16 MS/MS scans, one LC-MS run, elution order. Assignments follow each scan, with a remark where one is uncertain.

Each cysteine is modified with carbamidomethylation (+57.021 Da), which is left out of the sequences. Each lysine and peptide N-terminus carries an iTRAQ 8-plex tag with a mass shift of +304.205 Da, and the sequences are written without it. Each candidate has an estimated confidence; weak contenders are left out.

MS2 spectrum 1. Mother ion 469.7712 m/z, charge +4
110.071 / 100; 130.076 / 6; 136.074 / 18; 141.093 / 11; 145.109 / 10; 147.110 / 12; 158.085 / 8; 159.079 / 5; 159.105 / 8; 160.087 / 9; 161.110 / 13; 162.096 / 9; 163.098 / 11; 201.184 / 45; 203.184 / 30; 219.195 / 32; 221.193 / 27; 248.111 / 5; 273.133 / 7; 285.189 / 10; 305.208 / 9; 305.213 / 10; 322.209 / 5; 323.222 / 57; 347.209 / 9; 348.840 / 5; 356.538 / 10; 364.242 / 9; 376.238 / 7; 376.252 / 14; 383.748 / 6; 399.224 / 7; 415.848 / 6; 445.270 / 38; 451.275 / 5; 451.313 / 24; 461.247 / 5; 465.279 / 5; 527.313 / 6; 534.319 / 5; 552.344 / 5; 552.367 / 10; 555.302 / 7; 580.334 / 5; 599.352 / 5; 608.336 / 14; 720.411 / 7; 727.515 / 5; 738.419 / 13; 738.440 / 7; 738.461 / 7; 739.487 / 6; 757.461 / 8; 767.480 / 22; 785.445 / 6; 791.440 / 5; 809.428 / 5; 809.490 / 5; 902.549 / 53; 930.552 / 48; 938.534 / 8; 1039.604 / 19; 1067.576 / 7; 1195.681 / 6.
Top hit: ATFGPAFAAMRK
Probability correct: 55%
Next best: none in contention
Fragment annotation:
451.313 → y1
376.252 → b1
305.208 → cleaved tag
938.534 → p^2
1067.576 → b8
738.461 → y3
1195.681 → y8
809.490 → y4

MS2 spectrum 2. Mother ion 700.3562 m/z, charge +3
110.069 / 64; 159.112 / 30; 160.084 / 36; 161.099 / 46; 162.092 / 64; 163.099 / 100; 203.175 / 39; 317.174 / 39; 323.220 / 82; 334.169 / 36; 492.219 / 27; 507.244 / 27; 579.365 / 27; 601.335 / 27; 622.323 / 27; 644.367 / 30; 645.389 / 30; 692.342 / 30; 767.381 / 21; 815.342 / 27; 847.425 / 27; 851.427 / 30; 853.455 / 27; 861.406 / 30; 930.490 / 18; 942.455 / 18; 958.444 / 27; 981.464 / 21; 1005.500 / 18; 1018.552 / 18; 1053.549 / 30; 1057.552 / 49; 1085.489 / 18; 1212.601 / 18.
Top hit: unknown

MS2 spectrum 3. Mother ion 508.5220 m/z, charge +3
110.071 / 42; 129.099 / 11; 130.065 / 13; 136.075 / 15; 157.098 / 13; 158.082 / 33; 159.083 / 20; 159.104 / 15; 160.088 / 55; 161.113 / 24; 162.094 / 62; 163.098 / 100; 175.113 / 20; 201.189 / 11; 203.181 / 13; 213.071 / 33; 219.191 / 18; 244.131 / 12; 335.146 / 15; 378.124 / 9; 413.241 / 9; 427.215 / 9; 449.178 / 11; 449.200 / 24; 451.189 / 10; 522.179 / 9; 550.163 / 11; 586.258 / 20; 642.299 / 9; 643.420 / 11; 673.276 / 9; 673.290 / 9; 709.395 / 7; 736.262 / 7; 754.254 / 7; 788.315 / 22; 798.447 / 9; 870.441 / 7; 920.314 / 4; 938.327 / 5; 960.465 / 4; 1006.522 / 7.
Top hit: no peptide assigned

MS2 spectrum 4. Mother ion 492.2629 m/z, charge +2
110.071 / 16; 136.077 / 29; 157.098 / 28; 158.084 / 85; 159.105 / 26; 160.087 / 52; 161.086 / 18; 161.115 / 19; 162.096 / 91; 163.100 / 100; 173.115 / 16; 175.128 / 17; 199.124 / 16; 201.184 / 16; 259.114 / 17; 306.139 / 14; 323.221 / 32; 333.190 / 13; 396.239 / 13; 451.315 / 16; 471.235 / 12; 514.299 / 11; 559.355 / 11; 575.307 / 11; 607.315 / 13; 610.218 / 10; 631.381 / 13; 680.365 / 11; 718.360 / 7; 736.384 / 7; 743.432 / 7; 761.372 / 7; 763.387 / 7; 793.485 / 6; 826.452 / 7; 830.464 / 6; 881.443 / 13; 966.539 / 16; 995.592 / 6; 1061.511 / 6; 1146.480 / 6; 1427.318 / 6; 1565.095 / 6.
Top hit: unassigned

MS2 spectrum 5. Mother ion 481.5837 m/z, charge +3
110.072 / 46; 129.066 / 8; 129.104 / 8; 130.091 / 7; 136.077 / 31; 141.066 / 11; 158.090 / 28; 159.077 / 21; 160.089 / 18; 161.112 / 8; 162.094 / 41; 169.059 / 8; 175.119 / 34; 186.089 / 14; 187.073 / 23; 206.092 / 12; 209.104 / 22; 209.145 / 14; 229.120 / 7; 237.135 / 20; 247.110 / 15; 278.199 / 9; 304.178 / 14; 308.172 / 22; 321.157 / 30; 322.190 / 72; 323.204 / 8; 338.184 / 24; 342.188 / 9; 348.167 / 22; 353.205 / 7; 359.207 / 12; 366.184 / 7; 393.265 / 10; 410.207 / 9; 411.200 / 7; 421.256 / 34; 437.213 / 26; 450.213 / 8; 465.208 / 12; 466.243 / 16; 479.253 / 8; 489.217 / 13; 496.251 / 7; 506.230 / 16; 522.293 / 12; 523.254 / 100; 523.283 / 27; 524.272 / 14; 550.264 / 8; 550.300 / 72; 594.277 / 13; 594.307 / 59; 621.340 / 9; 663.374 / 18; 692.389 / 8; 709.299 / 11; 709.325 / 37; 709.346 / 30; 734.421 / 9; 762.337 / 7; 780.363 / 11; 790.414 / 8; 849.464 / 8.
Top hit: no peptide assigned

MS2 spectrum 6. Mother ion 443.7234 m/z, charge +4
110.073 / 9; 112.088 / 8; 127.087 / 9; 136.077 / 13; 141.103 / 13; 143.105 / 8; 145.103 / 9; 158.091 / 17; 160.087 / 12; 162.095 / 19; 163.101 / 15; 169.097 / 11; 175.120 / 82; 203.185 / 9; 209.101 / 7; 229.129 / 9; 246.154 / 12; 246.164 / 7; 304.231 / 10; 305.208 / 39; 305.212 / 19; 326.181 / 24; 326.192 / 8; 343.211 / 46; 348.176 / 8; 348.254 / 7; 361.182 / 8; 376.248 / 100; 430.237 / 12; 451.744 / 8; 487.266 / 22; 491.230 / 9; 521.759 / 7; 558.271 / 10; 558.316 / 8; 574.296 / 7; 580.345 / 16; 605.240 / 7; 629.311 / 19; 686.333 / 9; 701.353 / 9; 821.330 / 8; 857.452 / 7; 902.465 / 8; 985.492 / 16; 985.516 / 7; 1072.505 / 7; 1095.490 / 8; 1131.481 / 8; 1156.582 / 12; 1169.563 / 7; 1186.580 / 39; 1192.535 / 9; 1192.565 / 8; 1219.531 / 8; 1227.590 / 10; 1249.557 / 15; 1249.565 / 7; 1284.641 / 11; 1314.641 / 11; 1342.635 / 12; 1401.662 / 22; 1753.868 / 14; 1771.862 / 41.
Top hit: unidentified

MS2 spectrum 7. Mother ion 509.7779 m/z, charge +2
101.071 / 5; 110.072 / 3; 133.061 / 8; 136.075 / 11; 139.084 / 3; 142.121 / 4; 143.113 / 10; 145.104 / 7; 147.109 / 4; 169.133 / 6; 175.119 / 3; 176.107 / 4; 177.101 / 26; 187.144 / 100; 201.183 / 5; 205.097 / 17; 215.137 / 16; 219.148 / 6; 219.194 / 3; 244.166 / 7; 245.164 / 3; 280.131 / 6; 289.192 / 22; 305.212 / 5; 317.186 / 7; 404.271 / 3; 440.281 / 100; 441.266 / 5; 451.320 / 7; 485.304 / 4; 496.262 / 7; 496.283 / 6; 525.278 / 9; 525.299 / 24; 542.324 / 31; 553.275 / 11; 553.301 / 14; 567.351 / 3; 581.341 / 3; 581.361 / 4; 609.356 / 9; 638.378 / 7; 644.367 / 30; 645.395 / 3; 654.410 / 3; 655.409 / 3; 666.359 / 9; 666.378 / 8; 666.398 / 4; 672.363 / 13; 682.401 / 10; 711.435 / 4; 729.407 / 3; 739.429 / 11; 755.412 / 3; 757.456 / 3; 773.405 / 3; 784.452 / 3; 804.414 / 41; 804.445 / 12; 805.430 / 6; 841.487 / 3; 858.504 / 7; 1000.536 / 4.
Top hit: unassigned

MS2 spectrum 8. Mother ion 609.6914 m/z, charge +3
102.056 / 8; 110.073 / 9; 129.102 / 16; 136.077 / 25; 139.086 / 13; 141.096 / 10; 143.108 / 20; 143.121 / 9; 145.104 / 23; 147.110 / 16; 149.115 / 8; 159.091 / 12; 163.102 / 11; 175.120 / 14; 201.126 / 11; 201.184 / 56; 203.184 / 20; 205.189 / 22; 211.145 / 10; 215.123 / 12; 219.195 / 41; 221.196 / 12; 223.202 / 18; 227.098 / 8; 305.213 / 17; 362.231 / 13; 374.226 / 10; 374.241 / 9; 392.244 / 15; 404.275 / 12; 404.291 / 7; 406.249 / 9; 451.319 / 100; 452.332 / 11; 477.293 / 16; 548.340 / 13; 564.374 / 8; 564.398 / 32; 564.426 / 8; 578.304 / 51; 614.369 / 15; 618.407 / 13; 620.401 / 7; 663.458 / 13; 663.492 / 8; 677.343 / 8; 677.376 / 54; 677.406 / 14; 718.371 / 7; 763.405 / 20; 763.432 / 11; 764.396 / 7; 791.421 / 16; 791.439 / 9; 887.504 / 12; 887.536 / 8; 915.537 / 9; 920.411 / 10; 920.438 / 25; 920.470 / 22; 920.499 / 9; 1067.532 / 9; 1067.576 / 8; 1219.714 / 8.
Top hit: VSADSRTAQRK
Probability correct: 65%
Next best: none in contention
Fragment annotation:
451.319 → y1
677.376 → b4
404.275 → b1
920.499 → b6
764.396 → b5

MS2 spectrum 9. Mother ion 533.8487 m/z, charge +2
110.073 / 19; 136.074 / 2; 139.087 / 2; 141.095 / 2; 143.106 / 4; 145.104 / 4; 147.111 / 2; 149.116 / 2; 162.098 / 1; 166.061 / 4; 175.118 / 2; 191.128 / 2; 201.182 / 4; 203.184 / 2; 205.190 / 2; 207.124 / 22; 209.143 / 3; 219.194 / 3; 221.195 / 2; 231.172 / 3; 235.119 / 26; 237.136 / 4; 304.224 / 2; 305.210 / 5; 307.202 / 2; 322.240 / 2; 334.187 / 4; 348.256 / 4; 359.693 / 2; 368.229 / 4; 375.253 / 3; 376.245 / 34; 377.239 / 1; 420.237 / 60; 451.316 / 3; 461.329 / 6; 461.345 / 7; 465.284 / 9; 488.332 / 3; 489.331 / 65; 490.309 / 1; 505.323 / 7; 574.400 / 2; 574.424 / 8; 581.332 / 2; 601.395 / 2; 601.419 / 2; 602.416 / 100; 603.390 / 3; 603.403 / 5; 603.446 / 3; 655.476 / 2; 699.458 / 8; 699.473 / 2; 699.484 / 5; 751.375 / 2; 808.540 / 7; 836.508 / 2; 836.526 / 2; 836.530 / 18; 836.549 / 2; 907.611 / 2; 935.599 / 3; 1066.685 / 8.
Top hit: none found

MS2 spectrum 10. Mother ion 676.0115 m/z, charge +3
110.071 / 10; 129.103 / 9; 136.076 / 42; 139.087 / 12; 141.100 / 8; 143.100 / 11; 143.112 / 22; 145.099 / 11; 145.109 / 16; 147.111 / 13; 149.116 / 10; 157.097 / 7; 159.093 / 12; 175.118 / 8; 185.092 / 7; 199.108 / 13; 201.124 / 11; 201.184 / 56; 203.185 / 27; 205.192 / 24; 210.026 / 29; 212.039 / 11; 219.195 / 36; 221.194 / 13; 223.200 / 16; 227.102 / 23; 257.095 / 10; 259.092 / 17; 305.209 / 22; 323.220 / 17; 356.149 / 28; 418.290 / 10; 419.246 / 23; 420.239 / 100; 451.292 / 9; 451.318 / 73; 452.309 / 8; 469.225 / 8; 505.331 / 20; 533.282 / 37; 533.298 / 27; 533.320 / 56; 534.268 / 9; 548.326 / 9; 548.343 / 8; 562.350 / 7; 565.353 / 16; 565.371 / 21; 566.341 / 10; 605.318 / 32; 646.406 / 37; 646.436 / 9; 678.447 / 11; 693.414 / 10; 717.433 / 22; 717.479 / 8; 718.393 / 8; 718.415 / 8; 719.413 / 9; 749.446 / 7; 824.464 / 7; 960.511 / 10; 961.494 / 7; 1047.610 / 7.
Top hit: AMEARAMEARAMEVR
Probability correct: 30%
Next best: none in contention
Fragment annotation:
533.282 → b7^2
605.318 → y5
534.268 → y4
175.118 → y1
961.494 → y8

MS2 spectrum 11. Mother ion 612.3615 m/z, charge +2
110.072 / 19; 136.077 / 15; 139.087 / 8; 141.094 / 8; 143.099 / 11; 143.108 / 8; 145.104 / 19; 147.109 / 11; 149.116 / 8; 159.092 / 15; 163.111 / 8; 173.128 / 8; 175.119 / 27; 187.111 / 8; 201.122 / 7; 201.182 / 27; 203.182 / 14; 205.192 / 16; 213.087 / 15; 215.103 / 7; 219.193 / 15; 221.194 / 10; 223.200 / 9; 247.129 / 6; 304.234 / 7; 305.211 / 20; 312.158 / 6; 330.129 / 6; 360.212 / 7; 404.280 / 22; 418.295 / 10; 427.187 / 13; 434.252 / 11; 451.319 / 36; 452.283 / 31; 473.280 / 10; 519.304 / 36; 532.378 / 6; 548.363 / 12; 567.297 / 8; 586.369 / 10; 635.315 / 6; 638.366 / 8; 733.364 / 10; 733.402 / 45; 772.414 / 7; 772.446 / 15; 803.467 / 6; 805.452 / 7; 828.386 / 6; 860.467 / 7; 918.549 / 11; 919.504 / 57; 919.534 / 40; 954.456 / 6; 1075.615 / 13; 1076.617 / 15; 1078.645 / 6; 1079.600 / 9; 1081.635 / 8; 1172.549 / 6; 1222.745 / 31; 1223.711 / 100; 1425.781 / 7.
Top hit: FWIGLQR
Probability correct: 35%
Next best: none in contention
Fragment annotation:
452.283 → b1
175.119 → y1
305.211 → cleaved tag
159.092 → imm. W
772.446 → y6
586.369 → y5
473.280 → y4
638.366 → b2

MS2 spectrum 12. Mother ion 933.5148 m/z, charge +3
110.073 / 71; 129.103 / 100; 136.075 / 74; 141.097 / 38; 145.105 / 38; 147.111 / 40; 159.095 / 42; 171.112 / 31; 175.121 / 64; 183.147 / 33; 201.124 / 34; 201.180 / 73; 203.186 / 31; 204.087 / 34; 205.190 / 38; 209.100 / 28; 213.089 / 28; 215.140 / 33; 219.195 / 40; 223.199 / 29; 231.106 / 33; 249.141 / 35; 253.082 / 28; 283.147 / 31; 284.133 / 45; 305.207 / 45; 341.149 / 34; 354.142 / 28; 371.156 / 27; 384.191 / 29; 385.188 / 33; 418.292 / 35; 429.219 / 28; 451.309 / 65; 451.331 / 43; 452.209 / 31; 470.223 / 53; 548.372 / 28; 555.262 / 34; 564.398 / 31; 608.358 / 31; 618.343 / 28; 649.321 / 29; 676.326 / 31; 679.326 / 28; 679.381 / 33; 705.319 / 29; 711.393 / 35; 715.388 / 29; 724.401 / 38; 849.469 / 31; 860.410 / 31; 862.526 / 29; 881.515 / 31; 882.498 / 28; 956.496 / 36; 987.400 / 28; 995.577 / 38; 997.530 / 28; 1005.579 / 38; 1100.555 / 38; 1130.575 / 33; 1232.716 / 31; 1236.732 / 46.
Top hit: unknown

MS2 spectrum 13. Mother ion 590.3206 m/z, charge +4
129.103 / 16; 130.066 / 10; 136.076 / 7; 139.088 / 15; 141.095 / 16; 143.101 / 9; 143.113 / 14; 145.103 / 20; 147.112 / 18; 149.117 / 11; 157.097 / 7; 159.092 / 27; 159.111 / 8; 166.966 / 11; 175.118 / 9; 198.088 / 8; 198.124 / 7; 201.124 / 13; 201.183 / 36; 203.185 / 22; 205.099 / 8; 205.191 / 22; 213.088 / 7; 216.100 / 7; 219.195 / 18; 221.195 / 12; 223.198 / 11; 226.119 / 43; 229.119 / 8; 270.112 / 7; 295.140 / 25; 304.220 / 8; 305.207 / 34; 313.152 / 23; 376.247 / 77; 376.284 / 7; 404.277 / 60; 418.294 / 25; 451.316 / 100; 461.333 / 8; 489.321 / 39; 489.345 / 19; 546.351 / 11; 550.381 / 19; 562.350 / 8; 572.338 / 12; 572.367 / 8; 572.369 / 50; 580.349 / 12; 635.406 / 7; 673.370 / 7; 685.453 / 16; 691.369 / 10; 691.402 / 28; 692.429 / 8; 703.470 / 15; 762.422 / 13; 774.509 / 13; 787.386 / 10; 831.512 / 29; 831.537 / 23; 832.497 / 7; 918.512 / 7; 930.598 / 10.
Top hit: no reliable match

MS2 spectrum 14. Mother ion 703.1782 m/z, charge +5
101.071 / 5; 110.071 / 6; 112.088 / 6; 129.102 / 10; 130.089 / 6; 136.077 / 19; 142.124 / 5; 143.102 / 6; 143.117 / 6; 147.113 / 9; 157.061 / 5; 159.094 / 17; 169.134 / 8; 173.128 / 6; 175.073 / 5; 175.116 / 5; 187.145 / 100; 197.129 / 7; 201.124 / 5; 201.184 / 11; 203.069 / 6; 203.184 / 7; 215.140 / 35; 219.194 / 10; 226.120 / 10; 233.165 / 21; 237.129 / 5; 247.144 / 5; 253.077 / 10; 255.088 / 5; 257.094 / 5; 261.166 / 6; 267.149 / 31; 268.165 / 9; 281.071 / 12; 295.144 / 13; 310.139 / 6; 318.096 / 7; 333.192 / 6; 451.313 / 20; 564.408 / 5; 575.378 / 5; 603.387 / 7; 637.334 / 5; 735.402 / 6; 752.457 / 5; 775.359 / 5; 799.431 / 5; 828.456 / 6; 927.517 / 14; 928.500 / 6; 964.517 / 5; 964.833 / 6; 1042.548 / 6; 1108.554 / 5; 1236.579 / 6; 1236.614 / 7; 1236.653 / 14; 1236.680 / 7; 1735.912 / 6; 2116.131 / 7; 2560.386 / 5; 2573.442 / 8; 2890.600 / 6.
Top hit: not identified

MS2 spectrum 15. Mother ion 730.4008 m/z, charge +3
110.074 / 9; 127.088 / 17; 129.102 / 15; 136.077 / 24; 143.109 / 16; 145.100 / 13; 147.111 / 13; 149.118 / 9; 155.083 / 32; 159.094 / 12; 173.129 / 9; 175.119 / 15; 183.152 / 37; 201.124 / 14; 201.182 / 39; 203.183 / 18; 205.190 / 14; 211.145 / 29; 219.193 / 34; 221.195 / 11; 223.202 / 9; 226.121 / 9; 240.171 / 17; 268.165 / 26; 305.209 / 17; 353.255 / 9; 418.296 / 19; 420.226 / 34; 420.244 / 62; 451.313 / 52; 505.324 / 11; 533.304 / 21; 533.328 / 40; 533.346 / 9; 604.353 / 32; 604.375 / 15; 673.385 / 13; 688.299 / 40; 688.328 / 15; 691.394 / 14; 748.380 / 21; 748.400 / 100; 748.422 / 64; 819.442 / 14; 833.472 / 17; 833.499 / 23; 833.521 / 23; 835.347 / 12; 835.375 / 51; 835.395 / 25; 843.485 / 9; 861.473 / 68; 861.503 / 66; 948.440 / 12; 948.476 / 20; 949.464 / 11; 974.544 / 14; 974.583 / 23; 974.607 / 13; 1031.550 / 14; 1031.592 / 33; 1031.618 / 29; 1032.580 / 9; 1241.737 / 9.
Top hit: unidentified

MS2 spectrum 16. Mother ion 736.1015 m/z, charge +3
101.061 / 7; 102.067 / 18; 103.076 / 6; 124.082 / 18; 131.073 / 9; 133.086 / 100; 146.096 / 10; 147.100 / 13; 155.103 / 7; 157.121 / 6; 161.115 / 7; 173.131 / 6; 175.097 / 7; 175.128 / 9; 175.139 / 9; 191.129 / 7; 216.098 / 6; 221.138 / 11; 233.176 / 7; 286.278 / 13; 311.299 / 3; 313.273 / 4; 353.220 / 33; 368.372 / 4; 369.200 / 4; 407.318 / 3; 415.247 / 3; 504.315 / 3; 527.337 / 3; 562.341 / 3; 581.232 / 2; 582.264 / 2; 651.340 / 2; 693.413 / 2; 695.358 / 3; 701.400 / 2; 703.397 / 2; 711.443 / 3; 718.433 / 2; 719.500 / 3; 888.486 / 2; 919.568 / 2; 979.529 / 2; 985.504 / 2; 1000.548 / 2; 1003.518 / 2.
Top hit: none found

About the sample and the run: The sample was obtained from Felis catus. Cats were orally infected with Toxoplasma gondii PRU cysts or given PBS, and six organs were harvested on day 7 post-infection. iTRAQ 8-plex proteomics compared infected and control cats in each organ. Recorded for this sample: time: 7 days post-infection. The proteins had been digested by trypsin. Spectra from TripleTOF 5600.